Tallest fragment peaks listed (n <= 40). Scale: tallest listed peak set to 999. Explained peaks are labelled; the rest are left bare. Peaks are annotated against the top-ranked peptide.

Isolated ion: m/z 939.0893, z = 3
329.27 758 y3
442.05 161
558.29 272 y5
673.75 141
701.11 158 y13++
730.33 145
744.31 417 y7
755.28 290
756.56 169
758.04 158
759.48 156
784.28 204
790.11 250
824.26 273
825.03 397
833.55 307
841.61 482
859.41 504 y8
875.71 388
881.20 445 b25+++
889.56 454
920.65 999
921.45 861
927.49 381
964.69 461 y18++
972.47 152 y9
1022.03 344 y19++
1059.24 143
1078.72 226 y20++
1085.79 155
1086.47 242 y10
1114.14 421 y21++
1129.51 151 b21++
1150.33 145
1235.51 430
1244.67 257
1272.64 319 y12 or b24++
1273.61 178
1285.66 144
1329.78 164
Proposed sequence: EDKSEAIDGNGE[Carbamidomethyl]IKGENIDADNDGPR
Confidence: 45%
Runners-up: EDKSEAIDGNGEIKGE[Carbamidomethyl]NIDADNDGPR 15%; EDKSEAIDGNGEIK[Carbamidomethyl]GENIDADNDGPR 5%
These differ only in where the modification sits.
Measured neutral mass: 2814.246 Da

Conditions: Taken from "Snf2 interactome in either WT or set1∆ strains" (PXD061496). The sample analysed here came from Saccharomyces cerevisiae. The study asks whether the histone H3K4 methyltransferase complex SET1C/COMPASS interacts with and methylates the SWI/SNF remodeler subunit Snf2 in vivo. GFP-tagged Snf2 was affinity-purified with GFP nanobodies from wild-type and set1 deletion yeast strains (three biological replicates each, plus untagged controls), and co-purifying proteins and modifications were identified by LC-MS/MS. Conditions of this sample: material: Snf2-GFP affinity purification; extract: GFP nanobody pull-down, in-gel trypsin digest. The digestion used trypsin. For these measurements the instrument was Orbitrap Fusion. MS2 resolution: low (0.5 m/z tolerance).